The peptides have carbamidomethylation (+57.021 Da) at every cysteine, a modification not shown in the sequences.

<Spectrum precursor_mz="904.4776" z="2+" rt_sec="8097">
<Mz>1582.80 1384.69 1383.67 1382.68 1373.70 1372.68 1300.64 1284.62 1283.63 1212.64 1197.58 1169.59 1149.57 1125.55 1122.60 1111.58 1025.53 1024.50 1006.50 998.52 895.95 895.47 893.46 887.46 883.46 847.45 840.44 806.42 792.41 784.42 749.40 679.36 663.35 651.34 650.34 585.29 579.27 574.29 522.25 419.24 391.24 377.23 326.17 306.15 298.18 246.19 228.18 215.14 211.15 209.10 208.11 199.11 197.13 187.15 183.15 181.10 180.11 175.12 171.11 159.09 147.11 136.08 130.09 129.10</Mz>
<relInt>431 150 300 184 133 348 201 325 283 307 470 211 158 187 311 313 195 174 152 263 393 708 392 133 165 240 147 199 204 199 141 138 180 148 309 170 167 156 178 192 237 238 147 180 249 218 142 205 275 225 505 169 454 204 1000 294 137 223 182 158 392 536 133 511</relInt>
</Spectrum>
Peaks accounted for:
m/z 129.10: y1-18
m/z 130.09: y1-17
m/z 136.08: Imm-Y
m/z 147.11: y1
m/z 208.11: b2-18
m/z 209.10: b2-17
m/z 246.19: y2
m/z 306.15: b3-17
m/z 377.23: y3
m/z 419.24: b4-17
m/z 579.27: b5-17
m/z 784.42: y6
m/z 792.41: b7-18
m/z 840.44: y14^2
m/z 883.46: y7
m/z 895.47: prec-18^2
m/z 895.95: prec-17^2
m/z 998.52: y8
m/z 1006.50: b9-18
m/z 1024.50: b9
m/z 1111.58: y9
m/z 1169.59: b10-18
m/z 1212.64: y10
m/z 1372.68: y11
m/z 1582.80: y13
Candidate: QPPICTIDVYMIMVK
Assignment confidence: 99%
Chemical formula: C81H134N18O22S3
Calculated mass: 1806.9082 Da
Cleavages seen: 11 of 14
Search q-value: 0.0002

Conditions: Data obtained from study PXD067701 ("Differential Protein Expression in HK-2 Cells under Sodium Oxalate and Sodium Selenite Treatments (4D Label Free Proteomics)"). The sample comes from Homo sapiens. Urea lysis, FASP trypsin digestion; nanoLC (EASY nLC 1200, 30 cm C18, 150 min gradient) on Q Exactive HF-X, data-dependent acquisition, HCD top 60. Sample conditions: strain: HK-2; material: cells; treatment: sodium oxalate. Protease for the digest: trypsin. Method used for fragmentation: HCD.